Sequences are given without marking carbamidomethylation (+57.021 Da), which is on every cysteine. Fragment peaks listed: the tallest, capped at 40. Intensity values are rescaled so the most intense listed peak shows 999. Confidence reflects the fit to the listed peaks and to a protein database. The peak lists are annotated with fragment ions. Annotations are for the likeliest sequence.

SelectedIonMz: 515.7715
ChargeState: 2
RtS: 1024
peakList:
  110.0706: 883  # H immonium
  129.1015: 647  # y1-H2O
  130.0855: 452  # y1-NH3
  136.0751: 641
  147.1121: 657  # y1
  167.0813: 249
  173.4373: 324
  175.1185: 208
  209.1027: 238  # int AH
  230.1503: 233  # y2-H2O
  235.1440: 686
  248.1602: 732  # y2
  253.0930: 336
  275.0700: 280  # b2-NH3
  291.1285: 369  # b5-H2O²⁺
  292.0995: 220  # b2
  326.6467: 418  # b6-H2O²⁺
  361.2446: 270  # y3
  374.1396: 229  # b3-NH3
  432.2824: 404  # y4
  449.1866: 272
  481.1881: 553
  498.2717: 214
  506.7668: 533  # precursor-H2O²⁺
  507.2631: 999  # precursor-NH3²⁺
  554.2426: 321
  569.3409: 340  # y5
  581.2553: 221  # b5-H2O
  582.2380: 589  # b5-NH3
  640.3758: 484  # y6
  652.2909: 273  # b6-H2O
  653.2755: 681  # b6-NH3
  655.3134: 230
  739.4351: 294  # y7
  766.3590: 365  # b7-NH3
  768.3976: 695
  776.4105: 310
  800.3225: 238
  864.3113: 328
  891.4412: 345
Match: QM(+31.99)VAHALTK (0.90)
PTMs: dioxidation on M2
Elemental formula: C43H75N13O14S
Mass error: +0.7 ppm
Protein's organism: Fusobacterium nucleatum

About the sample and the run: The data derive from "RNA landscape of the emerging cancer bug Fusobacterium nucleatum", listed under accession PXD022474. Sample organism: Fusobacterium nucleatum subsp. nucleatum ATCC 23726. Recorded for this sample: strain: ATCC 23726. Proteolytic enzyme: trypsin. Acquisition details: instrument Orbitrap Fusion, fragmentation HCD.